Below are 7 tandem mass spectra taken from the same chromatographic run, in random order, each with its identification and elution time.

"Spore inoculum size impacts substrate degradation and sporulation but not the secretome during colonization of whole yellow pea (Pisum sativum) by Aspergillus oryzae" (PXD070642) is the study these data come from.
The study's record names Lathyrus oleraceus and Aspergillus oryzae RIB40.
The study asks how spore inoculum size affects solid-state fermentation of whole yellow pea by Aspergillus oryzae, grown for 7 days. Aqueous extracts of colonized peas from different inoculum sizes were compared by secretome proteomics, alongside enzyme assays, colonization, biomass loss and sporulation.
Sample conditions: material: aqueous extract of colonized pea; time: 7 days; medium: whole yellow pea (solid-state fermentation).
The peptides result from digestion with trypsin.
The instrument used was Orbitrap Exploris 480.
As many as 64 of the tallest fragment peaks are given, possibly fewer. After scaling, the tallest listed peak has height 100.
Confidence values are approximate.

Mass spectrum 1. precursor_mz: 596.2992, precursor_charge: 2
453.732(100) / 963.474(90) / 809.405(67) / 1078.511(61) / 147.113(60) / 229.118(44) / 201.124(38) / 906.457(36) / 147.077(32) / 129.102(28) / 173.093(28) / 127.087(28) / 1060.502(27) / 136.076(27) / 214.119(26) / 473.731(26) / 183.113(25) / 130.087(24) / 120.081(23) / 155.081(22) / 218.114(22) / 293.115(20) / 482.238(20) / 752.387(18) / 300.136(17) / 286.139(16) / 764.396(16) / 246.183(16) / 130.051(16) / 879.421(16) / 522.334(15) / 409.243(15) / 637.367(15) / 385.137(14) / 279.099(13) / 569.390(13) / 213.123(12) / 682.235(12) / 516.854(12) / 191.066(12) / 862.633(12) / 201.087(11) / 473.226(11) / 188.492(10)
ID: LDGPGDDLYVK, almost certain
Peak assignments: 147.113 y1 +K; 246.183 y2 +V; 409.243 y3 +Y; 522.334 y4 +L; 637.367 y5 +D; 752.387 y6 +D; 809.405 y7 +G; 906.457 y8 +P; 453.732 y8^2; 963.474 y9 +G; 482.238 y9^2; 1078.511 y10 +D; 229.118 b2 +LD; 286.139 b3 +G; 129.102 y1-18; 130.087 y1-17; 473.731 y9-17^2; 1060.502 y10-18; 201.124 a2; 127.087 int GP-28; 155.081 int GP; 385.137 int PGDD; 136.076 Imm-Y
Eluted at 43.7 min

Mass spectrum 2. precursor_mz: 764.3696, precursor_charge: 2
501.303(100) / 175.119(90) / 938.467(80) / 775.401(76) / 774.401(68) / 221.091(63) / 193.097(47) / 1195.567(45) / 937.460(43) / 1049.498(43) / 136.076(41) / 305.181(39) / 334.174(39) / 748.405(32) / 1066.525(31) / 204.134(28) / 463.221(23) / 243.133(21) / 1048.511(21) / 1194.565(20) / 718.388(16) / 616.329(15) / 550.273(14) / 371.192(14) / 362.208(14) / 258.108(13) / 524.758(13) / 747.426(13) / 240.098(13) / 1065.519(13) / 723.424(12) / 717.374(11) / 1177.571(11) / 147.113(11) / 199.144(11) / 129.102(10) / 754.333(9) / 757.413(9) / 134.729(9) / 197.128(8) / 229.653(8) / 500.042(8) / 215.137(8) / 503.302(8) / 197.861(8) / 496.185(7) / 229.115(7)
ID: GYIEQYGTDPVTGK, almost certain
Peak assignments: 147.113 y1 +K; 204.134 y2 +G; 305.181 y3 +T; 501.303 y5 +PV; 616.329 y6 +D; 717.374 y7 +T; 774.401 y8 +G; 937.460 y9 +Y; 1065.519 y10 +Q; 1194.565 y11 +E; 221.091 b2 +GY; 334.174 b3 +I; 463.221 b4 +E; 754.333 b6 +QY; 129.102 y1-18; 524.758 y10-17^2; 193.097 a2; 197.128 int PV; 215.137 int IE-28; 240.098 int EQ-18; 243.133 int IE; 258.108 int EQ; 371.192 int IEQ; 136.076 Imm-Y
Eluted at 43.0 min

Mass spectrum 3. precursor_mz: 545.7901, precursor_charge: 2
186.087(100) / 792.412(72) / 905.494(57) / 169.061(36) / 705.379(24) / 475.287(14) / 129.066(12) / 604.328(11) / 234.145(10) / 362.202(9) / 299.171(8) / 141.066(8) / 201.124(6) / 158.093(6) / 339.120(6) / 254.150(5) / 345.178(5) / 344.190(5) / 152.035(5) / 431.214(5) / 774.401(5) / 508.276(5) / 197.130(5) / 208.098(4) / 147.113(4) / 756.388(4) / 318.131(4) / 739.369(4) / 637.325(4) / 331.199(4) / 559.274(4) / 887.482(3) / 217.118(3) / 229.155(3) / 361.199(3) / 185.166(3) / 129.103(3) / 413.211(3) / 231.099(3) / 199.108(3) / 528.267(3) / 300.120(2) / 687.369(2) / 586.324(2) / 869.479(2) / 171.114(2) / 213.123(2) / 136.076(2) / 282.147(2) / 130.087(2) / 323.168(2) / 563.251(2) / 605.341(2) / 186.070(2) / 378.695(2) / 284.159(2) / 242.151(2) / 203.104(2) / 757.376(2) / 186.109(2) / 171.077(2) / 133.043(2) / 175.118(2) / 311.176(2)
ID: GQLSTELQSK, almost certain
Peak assignments: 147.113 y1 +K; 234.145 y2 +S; 362.202 y3 +Q; 475.287 y4 +L; 604.328 y5 +E; 705.379 y6 +T; 792.412 y7 +S; 905.494 y8 +L; 186.087 b2 +GQ; 299.171 b3 +L; 129.103 y1-18; 130.087 y1-17; 217.118 y2-17; 344.190 y3-18; 345.178 y3-17; 586.324 y5-18; 687.369 y6-18; 774.401 y7-18; 887.482 y8-18; 508.276 y9-18^2; 169.061 b2-17; 282.147 b3-17; 158.093 a2; 201.124 int LS; 203.104 int TE-28; 231.099 int TE; 242.151 int QL; 300.120 int STE-18; 318.131 int STE; 431.214 int LSTE
Eluted at 28.6 min

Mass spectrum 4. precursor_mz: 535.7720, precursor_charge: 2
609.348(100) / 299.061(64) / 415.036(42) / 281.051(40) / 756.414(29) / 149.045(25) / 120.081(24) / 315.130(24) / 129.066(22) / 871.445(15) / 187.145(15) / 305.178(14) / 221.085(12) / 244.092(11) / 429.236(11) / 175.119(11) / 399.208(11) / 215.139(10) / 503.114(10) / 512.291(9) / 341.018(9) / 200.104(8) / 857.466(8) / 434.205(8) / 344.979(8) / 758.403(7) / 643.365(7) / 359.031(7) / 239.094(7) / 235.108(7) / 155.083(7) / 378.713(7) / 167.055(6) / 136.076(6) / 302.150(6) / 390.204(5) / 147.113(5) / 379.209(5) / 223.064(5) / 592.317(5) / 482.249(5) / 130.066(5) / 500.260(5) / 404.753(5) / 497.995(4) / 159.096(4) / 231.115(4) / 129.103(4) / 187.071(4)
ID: AGADFPLSHR, almost certain
Peak assignments: 175.119 y1 +R; 399.208 y3 +SH; 512.291 y4 +L; 609.348 y5 +P; 305.178 y5^2; 756.414 y6 +F; 378.713 y6^2; 871.445 y7 +D; 500.260 y9^2 +GA; 129.066 b2 +AG; 200.104 b3 +A; 315.130 b4 +D; 592.317 y5-17; 187.071 int AD; 244.092 int GAD; 120.081 Imm-F
Eluted at 42.3 min

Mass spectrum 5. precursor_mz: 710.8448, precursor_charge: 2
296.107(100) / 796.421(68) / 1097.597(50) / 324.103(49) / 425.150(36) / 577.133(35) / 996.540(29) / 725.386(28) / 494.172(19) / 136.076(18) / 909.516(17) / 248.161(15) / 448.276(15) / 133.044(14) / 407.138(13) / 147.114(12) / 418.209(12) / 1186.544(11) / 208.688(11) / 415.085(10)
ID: C[+57.0215]YTSIAGGYTVTK, almost certain
Peak assignments: 147.114 y1 +K; 248.161 y2 +T; 448.276 y4 +TV; 725.386 y7 +GGY; 796.421 y8 +A; 909.516 y9 +I; 996.540 y10 +S; 1097.597 y11 +T; 324.103 b2 +C[+57.0215]Y; 425.150 b3 +T; 407.138 b3-18; 494.172 b4-18; 133.044 a1; 296.107 a2; 136.076 Imm-Y
Eluted at 41.7 min

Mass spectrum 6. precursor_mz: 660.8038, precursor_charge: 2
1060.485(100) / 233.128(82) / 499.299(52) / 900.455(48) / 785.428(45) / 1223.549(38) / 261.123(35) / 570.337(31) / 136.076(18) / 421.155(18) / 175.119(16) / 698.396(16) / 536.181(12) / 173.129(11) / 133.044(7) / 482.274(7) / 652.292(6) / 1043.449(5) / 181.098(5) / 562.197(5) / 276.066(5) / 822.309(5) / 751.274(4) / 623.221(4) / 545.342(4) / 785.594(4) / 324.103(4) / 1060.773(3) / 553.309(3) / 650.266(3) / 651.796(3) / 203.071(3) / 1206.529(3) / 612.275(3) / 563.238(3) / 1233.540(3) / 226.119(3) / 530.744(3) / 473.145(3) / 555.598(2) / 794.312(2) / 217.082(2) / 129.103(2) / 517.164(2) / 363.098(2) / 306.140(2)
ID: PYC[+57.0215]DSQAPQVR, almost certain
Peak assignments: 175.119 y1 +R; 499.299 y4 +PQV; 570.337 y5 +A; 698.396 y6 +Q; 785.428 y7 +S; 900.455 y8 +D; 1060.485 y9 +C[+57.0215]; 530.744 y9^2; 1223.549 y10 +Y; 612.275 y10^2; 261.123 b2 +PY; 421.155 b3 +C[+57.0215]; 536.181 b4 +D; 751.274 b6 +SQ; 822.309 b7 +A; 482.274 y4-17; 553.309 y5-17; 1043.449 y9-17; 1206.529 y10-17; 233.128 a2; 794.312 a7; 651.796 precursor-18^2; 652.292 precursor-17^2; 226.119 int PQ; 276.066 int C[+57.0215]D; 324.103 int YC[+57.0215]; 363.098 int C[+57.0215]DS; 133.044 Imm-C(cam); 136.076 Imm-Y
Eluted at 32.1 min

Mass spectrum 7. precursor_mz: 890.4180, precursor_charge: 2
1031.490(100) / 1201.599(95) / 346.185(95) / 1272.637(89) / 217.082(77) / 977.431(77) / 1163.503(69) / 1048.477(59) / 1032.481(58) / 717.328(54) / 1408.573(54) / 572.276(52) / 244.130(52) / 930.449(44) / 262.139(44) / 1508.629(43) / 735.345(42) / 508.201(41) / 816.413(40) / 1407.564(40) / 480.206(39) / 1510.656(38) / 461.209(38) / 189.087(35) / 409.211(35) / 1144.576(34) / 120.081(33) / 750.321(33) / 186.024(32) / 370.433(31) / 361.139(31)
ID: TDSGFAGLTNVNAAN[+0.9840]GGGR, almost certain
Peak assignments: 346.185 y4; 461.209 y5 +N[+0.9840]; 717.328 y8 +NAA; 930.449 y10 +NV; 1031.490 y11 +T; 1144.576 y12 +L; 1201.599 y13 +G; 1272.637 y14 +A; 217.082 b2 +TD; 361.139 b4 +SG; 508.201 b5 +F; 189.087 a2; 120.081 Imm-F
Eluted at 48.2 min